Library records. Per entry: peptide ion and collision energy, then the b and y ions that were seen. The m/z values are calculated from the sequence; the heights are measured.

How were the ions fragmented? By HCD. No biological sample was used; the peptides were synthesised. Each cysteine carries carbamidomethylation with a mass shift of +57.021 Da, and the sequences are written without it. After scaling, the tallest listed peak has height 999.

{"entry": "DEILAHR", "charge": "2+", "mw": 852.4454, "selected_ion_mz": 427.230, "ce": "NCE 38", "x": [175.119, 245.077, 248.653, 305.195, 312.178, 358.161, 383.215, 496.299, 609.383, 738.426], "rel": [70, 470, 70, 20, 110, 30, 300, 999, 390, 20], "annotation": ["y1", "b2", "y4^2", "y5^2", "y2", "b3", "y3", "y4", "y5", "y6"]}

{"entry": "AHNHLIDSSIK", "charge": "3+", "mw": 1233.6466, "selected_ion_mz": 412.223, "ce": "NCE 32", "x": [147.113, 209.103, 230.606, 260.197, 287.148, 323.146, 343.690, 347.229, 401.204, 434.261, 444.720, 460.205, 513.783, 549.288, 573.289, 662.372, 686.373, 775.456, 801.400, 888.432, 975.464], "rel": [639, 509, 250, 220, 270, 390, 80, 150, 290, 509, 110, 999, 70, 869, 450, 599, 120, 170, 100, 20, 30], "annotation": ["y1", "b2", "b4^2", "y2", "b5^2", "b3", "b6^2", "y3", "b7^2", "y4", "b8^2", "b4", "y9^2", "y5", "b5", "y6", "b6", "y7", "b7", "b8", "b9"]}

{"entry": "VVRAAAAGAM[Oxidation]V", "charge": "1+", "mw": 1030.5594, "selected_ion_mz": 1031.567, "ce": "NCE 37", "x": [199.144, 265.122, 355.245, 426.282, 497.319, 568.357, 639.394, 696.415, 767.452, 932.498], "rel": [541, 83, 999, 333, 291, 375, 250, 208, 375, 333], "annotation": ["b2", "y2", "b3", "b4", "b5", "b6", "b7", "b8", "b9", "y10"]}

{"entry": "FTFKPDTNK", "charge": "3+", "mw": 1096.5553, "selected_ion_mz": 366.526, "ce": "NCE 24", "x": [147.113, 249.123, 261.156, 287.645, 351.693, 362.203, 425.227, 475.751, 477.230, 574.283, 702.378, 849.446], "rel": [40, 130, 30, 30, 150, 120, 170, 549, 30, 999, 190, 20], "annotation": ["y1", "b2", "y2", "y5^2", "y6^2", "y3", "y7^2", "y8^2", "y4", "y5", "y6", "y7"]}

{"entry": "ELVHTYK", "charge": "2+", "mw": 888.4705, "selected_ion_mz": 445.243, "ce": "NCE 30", "x": [147.113, 243.134, 274.645, 310.176, 324.179, 380.721, 411.224, 548.283, 580.309, 647.351, 743.372, 760.435], "rel": [869, 460, 450, 380, 300, 160, 799, 999, 110, 789, 60, 150], "annotation": ["y1", "b2", "y4^2", "y2", "y5^2", "y6^2", "y3", "y4", "b5", "y5", "b6", "y6"]}

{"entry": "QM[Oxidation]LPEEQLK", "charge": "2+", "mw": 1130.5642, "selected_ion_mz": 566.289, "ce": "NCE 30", "x": [147.113, 260.197, 276.101, 372.200, 388.255, 389.185, 428.742, 517.298, 615.281, 646.341, 743.393, 856.477, 1003.513], "rel": [100, 60, 160, 340, 40, 40, 50, 100, 10, 80, 999, 280, 20], "annotation": ["y1", "y2", "b2", "y6^2", "y3", "b3", "y7^2", "y4", "b5", "y5", "y6", "y7", "y8"]}